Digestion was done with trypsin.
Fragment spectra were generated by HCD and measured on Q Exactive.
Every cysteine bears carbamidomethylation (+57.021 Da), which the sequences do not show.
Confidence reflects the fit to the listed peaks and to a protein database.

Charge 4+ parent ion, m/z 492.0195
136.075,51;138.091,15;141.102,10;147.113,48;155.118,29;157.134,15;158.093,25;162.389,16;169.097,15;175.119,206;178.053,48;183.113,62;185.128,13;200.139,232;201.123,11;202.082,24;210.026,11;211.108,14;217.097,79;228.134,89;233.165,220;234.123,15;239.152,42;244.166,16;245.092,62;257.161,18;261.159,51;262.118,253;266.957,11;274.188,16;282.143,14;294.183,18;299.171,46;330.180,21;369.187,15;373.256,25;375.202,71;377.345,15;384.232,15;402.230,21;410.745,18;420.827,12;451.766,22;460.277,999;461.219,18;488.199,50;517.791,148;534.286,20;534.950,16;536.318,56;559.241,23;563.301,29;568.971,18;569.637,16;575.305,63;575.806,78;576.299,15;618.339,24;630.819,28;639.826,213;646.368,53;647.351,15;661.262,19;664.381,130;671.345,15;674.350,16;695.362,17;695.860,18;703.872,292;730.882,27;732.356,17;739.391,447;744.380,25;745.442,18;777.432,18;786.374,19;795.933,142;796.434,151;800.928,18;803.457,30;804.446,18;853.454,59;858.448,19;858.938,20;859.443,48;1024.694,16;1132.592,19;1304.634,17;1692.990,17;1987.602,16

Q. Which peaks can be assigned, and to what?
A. 136.075 -> imm(Y), 157.134 -> LA-CO internal, 158.093 -> y1-NH3+, 175.119 -> y1+, 185.128 -> LA internal, 200.139 -> AK internal, 228.134 -> NL internal, 233.165 -> a2+, 234.123 -> FN-CO internal, 257.161 -> y2-NH3+, 261.159 -> b2+, 262.118 -> FN internal, 274.188 -> y2+, 299.171 -> NLA internal, 373.256 -> y3+, 375.202 -> b3+, 402.230 -> y6-NH3++, 410.745 -> y6++, 451.766 -> y7-NH3++, 460.277 -> y7++, 488.199 -> KEDD internal, 517.791 -> y8++, 536.318 -> y4+, 568.971 -> y14+++, 575.305 -> y9++, 575.806 -> y9++ M+1, 630.819 -> y10-H2O++, 639.826 -> y10++, 647.351 -> y5-NH3+, 664.381 -> y5+, 695.362 -> y11-NH3++, 695.860 -> y11-NH3++ M+1, 703.872 -> y11++, 730.882 -> y12-NH3++, 739.391 -> y12++, 795.933 -> y13++, 796.434 -> y13++ M+1, 803.457 -> y6-NH3+

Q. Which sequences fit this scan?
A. LFNLAKEDDVRQYVVR (99%)

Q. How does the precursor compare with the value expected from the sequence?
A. By calculation the m/z is 492.0193, which means an error of +0.5 ppm.

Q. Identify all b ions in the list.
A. b2 and b3.

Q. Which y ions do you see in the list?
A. y1, y2, y3, y4, y5, y6, y7, y8, y9, y10, y11, y12, y13 and y14.

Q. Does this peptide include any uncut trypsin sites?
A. 2 left uncut: after K6 and R11.